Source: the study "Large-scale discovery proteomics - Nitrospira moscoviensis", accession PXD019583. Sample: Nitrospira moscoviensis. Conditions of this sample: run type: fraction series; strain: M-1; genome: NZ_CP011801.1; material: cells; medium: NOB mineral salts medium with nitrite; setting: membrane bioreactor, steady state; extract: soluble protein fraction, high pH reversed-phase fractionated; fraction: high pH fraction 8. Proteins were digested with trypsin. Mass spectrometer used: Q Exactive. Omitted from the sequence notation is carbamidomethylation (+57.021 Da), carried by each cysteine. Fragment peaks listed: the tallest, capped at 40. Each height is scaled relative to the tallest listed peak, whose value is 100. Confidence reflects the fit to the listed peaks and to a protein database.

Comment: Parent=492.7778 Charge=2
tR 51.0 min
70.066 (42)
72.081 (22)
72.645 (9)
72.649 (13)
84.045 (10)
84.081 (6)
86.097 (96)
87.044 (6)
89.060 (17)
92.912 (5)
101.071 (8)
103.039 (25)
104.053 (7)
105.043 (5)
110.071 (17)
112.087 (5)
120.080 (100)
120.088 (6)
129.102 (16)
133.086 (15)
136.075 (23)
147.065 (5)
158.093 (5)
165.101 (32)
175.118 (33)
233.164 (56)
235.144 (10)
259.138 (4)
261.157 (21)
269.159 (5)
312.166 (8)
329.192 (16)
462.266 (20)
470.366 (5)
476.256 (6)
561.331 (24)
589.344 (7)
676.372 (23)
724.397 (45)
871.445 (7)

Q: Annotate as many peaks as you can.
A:
175.118	y1+
462.266	y4+
561.331	y5+
724.397	y6+
261.157	b2+
158.093	y1-NH3+
259.138	y2-NH3+
233.164	a2+
72.081	imm V
86.097	imm L/I
112.087	imm R-NH3
120.080	imm F
136.075	imm Y

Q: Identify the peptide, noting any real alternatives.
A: LFYVSVTR [near certain, 99%]

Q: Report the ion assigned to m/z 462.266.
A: The peak at m/z 462.266 belongs to y4+, i.e. the last 4 residues (SVTR), charge 1+.